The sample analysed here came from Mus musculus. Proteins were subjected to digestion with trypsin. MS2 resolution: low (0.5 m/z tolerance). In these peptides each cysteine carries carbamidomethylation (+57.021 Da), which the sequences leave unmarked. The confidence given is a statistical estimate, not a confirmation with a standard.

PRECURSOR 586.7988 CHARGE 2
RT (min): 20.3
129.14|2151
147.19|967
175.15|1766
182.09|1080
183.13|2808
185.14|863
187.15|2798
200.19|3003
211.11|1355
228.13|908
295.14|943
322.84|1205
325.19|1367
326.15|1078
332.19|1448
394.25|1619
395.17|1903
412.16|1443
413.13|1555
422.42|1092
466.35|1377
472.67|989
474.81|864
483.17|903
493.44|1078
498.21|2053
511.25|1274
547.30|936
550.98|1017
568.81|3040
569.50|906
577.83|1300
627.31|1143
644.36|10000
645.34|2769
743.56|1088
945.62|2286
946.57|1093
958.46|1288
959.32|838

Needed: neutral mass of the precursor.
M = (m/z − 1.00728) × 2 = 1171.583 Da.

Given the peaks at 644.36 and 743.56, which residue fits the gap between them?
The two peaks differ by 99.20; this matches valine (V), residue mass 99.07.

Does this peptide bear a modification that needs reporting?
No, none.

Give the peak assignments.
y1 +K (147.19); y3 +NA (332.19); y5 +SQ (547.30); y6 +P (644.36); y6^2+ (322.84); y7 +V (743.56); y9 +DS (945.62); b2 +QV (228.13); y1-H2O (129.14); y6-NH3 (627.31); b2-NH3 (211.11); b3-H2O (325.19); b4-H2O (412.16); b4-NH3 (413.13); b5-H2O (511.25); a2 (200.19); precursor-H2O^2+ (577.83); y6 M+1 (645.34); y9 M+1 (946.57)

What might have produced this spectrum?
QVDSVPSQNAK (prob. 99%)